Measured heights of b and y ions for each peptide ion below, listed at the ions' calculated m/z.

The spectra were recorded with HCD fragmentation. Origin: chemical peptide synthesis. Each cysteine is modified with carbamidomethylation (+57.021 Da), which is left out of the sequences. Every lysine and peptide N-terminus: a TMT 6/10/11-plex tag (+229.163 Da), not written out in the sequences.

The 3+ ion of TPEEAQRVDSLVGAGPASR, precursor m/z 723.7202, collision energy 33
-----
175.119 <93.8> [y1];
244.135 <3.1> [y5(2+)];
262.151 <7.7> [y2];
331.218 <73.8> [b1];
428.271 <4.6> [b2];
430.241 <20.0> [y4];
487.262 <16.9> [y5];
521.280 <16.9> [b7(2+)];
557.313 <33.8> [b3];
558.299 <20.0> [y6];
615.321 <64.6> [y7];
628.328 <52.3> [b9(2+)];
671.844 <20.0> [b10(2+)];
686.356 <61.5> [b4];
706.884 <4.6> [y14(2+)];
728.386 <29.2> [b11(2+)];
742.402 <33.8> [y15(2+)];
757.393 <33.8> [b5];
777.920 <12.3> [b12(2+)];
806.431 <30.8> [b13(2+)];
806.924 <38.5> [y16(2+)];
827.473 <20.0> [y9];
841.949 <16.9> [b14(2+)];
870.460 <32.3> [b15(2+)];
871.445 <13.8> [y17(2+)];
885.452 <18.5> [b6];
914.505 <100.0> [y10];
919.971 <58.4> [y18(2+)];
954.505 <6.2> [b17(2+)];
998.021 <12.3> [b18(2+)];
1029.532 <43.1> [y11];
1128.601 <33.8> [y12]
-----

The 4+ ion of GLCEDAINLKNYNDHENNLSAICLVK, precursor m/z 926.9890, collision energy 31
-----
376.276 <71.4> [y1];
475.344 <42.8> [y2];
588.428 <42.8> [y3];
739.377 <14.3> [b15(3+)];
748.459 <100.0> [y4];
782.391 <28.6> [b16(3+)];
820.406 <14.3> [b17(3+)];
858.420 <71.4> [b18(3+)];
861.543 <42.8> [y5];
906.486 <57.1> [y19(3+)];
925.125 <28.6> [b20(3+)];
932.580 <28.6> [y6];
948.804 <42.8> [b21(3+)];
986.499 <42.8> [b22(3+)];
1019.612 <57.1> [y7]
-----

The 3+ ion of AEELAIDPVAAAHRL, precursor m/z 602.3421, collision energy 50
-----
213.135 <2.0> [y3(2+)];
288.203 <4.0> [y2];
301.207 <24.0> [b1];
425.262 <5.0> [y3];
430.250 <34.0> [b2];
496.299 <6.0> [y4];
559.292 <100.0> [b3];
567.336 <9.0> [y5];
638.373 <22.0> [y6];
672.377 <55.0> [b4];
737.442 <6.0> [y7];
743.414 <27.0> [b5];
834.494 <11.0> [y8];
856.498 <2.0> [b6];
949.521 <1.0> [y9];
971.525 <7.0> [b7]
-----

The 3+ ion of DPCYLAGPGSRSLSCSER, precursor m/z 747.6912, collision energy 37
-----
175.119 <33.0> [y1];
304.162 <2.0> [y2];
345.197 <71.0> [b1];
391.194 <3.0> [y3];
442.250 <1.0> [b2];
551.224 <3.0> [y4];
602.281 <19.0> [b3];
618.294 <4.0> [y11(2+)];
646.804 <6.0> [y12(2+)];
682.323 <8.0> [y13(2+)];
702.351 <4.0> [b11(2+)];
738.865 <6.0> [y14(2+)];
745.867 <2.0> [b12(2+)];
751.340 <3.0> [y6];
765.344 <28.0> [b4];
802.409 <2.0> [b13(2+)];
820.396 <6.0> [y15(2+)];
838.372 <10.0> [y7];
845.925 <3.0> [b14(2+)];
878.428 <11.0> [b5];
900.412 <4.0> [y16(2+)];
925.940 <3.0> [b15(2+)];
948.938 <100.0> [y17(2+)];
969.456 <2.0> [b16(2+)];
1006.487 <9.0> [b7];
1033.977 <9.0> [b17(2+)]
-----

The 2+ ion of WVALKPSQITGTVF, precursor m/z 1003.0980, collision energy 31
-----
265.155 <3.0> [y2];
416.250 <26.0> [b1];
515.318 <23.0> [b2];
524.271 <2.0> [y5];
586.355 <17.0> [b3];
620.895 <4.0> [b7(2+)];
637.356 <1.0> [y6];
684.924 <37.0> [b8(2+)];
699.439 <14.0> [b4];
741.466 <49.0> [b9(2+)];
791.990 <45.0> [b10(2+)];
820.500 <30.0> [b11(2+)];
871.024 <100.0> [b12(2+)];
920.558 <63.0> [b13(2+)];
949.499 <11.0> [y9];
1056.697 <33.0> [b5];
1240.782 <2.0> [b7];
1306.757 <8.0> [y10];
1368.840 <3.0> [b8];
1419.841 <3.0> [y11];
1481.924 <3.0> [b9];
1490.878 <6.0> [y12];
1589.946 <3.0> [y13]
-----

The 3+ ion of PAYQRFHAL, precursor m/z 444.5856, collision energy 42
-----
132.102 <28.0> [y1];
203.139 <10.0> [y2];
340.198 <3.0> [y3];
398.260 <10.0> [b2];
423.245 <100.0> [b5(2+)];
496.779 <10.0> [b6(2+)];
503.267 <2.0> [y8(2+)];
561.323 <20.0> [b3];
565.309 <6.0> [b7(2+)];
643.367 <2.0> [y5];
689.382 <9.0> [b4];
771.426 <1.0> [y6];
934.489 <1.0> [y7];
992.552 <1.0> [b6]
-----

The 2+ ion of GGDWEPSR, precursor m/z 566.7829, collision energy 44
-----
175.119 <44.0> [y1];
262.151 <3.0> [y2];
287.192 <6.0> [b1];
344.213 <5.0> [b2];
359.204 <70.0> [y3];
459.240 <100.0> [b3];
488.246 <3.0> [y4];
645.319 <27.0> [b4];
674.326 <40.0> [y5];
774.362 <28.0> [b5];
846.374 <1.0> [y7];
871.415 <2.0> [b6]
-----

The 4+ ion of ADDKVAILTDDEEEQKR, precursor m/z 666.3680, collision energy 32
-----
175.119 <15.0> [y1];
266.692 <2.0> [y2(2+)];
301.207 <5.0> [b1];
330.721 <24.0> [y3(2+)];
395.243 <35.0> [y4(2+)];
416.234 <25.0> [b2];
444.763 <13.0> [b4(2+)];
459.764 <36.0> [y5(2+)];
494.297 <21.0> [b5(2+)];
524.285 <100.0> [y6(2+)];
529.816 <38.0> [b6(2+)];
531.261 <41.0> [b3];
581.799 <60.0> [y7(2+)];
586.358 <39.0> [b7(2+)];
639.312 <4.0> [y8(2+)];
642.900 <25.0> [b8(2+)];
689.836 <9.0> [y9(2+)];
693.424 <7.0> [b9(2+)];
711.404 <70.0> [y14(3+)];
746.378 <12.0> [y10(2+)];
749.746 <26.0> [y15(3+)];
750.937 <32.0> [b10(2+)];
788.088 <4.0> [y16(3+)];
802.920 <9.0> [y11(2+)];
808.451 <43.0> [b11(2+)];
830.118 <18.0> [b16(3+)];
838.439 <10.0> [y12(2+)];
872.972 <14.0> [b12(2+)];
887.973 <4.0> [y13(2+)];
937.493 <8.0> [b13(2+)];
1002.015 <5.0> [b14(2+)]
-----

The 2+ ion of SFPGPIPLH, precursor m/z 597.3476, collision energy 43
-----
156.077 <100.0> [y1];
269.161 <8.0> [y2];
317.202 <16.0> [b1];
366.214 <7.0> [y3];
464.271 <37.0> [b2];
561.323 <2.0> [b3];
618.345 <63.0> [b4];
715.398 <6.0> [b5];
828.482 <12.0> [b6];
925.534 <1.0> [b7]
-----

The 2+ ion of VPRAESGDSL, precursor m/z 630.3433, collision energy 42
-----
132.102 <12.0> [y1];
219.134 <17.0> [y2];
329.239 <50.0> [b1];
391.740 <15.0> [b5(2+)];
435.256 <2.0> [b6(2+)];
463.766 <4.0> [b7(2+)];
521.280 <100.0> [b8(2+)];
564.796 <11.0> [b9(2+)];
782.472 <1.0> [b5];
926.526 <2.0> [b7];
931.448 <28.0> [y9];
1041.553 <5.0> [b8]
-----

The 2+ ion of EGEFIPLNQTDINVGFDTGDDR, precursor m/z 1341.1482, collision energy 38
-----
175.119 <24.0> [y1];
290.146 <44.0> [y2];
359.213 <15.0> [b1];
405.173 <2.0> [y3];
416.234 <7.0> [b2];
462.194 <3.0> [y4];
545.277 <61.0> [b3];
563.242 <48.0> [y5];
678.269 <4.0> [y6];
692.345 <100.0> [b4];
805.429 <56.0> [b5];
825.337 <3.0> [y7];
882.359 <11.0> [y8];
902.482 <3.0> [b6];
981.427 <4.0> [y9];
1015.566 <5.0> [b7];
1095.470 <4.0> [y10];
1129.609 <3.0> [b8];
1208.554 <16.0> [y11];
1257.668 <2.0> [b9];
1323.581 <2.0> [y12];
1424.629 <2.0> [y13];
1473.742 <4.0> [b11];
1552.687 <1.0> [y14];
1666.730 <1.0> [y15];
1876.867 <6.0> [y17]
-----

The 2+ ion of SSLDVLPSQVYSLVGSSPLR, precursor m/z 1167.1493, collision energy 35
-----
175.119 <6.0> [y1];
317.202 <11.0> [b1];
385.256 <5.0> [y3];
404.234 <12.0> [b2];
472.288 <3.0> [y4];
517.318 <10.0> [b3];
559.320 <2.0> [y5];
616.341 <7.0> [y6];
632.345 <100.0> [b4];
715.410 <5.0> [y7];
731.414 <56.0> [b5];
828.494 <3.0> [y8];
844.498 <58.0> [b6];
915.526 <5.0> [y9];
941.551 <2.0> [b7];
1028.583 <2.0> [b8];
1078.589 <9.0> [y10];
1156.641 <4.0> [b9];
1177.658 <6.0> [y11];
1255.710 <4.0> [b10];
1305.716 <3.0> [y12];
1392.748 <5.0> [y13];
1418.773 <1.0> [b11];
1489.801 <73.0> [y14];
1505.805 <1.0> [b12];
1602.885 <18.0> [y15];
1618.889 <1.0> [b13];
1701.953 <16.0> [y16];
1717.957 <2.0> [b14];
1816.980 <6.0> [y17];
1930.064 <2.0> [y18]
-----

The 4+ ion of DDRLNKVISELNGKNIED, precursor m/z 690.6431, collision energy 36
-----
134.045 <11.6> [y1];
263.087 <7.2> [y2];
308.666 <4.3> [b3(2+)];
345.197 <36.2> [b1];
376.171 <2.9> [y3];
400.908 <5.8> [b6(3+)];
422.230 <1.4> [b5(2+)];
433.931 <5.8> [b7(3+)];
460.224 <14.5> [b2];
471.626 <8.7> [b8(3+)];
500.636 <10.1> [b9(3+)];
543.651 <100.0> [b10(3+)];
581.345 <47.8> [b11(3+)];
600.859 <1.4> [b6(2+)];
619.360 <69.6> [b12(3+)];
638.367 <14.5> [b13(3+)];
650.393 <15.9> [b7(2+)];
706.935 <10.1> [b8(2+)];
750.451 <7.2> [b9(2+)];
757.453 <33.3> [b14(3+)];
767.449 <5.8> [y16(3+)];
795.467 <79.7> [b15(3+)];
805.792 <10.1> [y17(3+)];
814.972 <33.3> [b10(2+)];
833.162 <5.8> [b16(3+)];
847.472 <7.2> [y5];
871.514 <11.6> [b11(2+)];
904.494 <21.7> [y6];
928.536 <10.1> [b12(2+)];
957.046 <11.6> [b13(2+)];
1018.537 <14.5> [y7];
1131.621 <4.3> [y8]
-----